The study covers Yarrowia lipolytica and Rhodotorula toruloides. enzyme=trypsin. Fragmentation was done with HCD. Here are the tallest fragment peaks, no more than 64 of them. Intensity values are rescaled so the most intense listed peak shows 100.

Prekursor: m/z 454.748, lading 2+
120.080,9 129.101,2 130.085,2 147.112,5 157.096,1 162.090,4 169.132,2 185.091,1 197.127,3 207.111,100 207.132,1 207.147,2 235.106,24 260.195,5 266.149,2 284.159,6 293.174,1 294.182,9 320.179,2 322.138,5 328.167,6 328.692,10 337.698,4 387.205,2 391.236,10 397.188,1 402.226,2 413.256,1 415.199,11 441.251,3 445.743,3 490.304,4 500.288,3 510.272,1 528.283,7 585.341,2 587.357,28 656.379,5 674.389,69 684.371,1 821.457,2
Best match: SFSPVMIK 99%
Mods: none; Calculated monoisotopic mass: 907.4837 Da; Matched intensity: 92%; Bond coverage: 7 of 7; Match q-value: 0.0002; Neutral mass: 907.481 Da; Stretches of unproven order: none
Peak identities:
mz,ion
207.111,a2
674.389,y6
587.357,y5
235.106,b2
415.199,int(SPVM)
328.692,y6-H2O++
391.236,y3
120.080,immonium F
294.182,y5++
328.167,int(PVM)
284.159,int(SPV)
656.379,y6-H2O
260.195,y2
147.112,y1
322.138,b3
490.304,y4
337.698,y6++
197.127,int(PV)
445.743,p-H2O++
441.251,int(PVMI)
821.457,y7
129.101,y1-H2O
266.149,int(SPV-H2O)
130.085,y1-NH3
402.226,y7-H2O++
169.132,int(PV-CO)
157.096,int(SP-CO)
185.091,int(SP)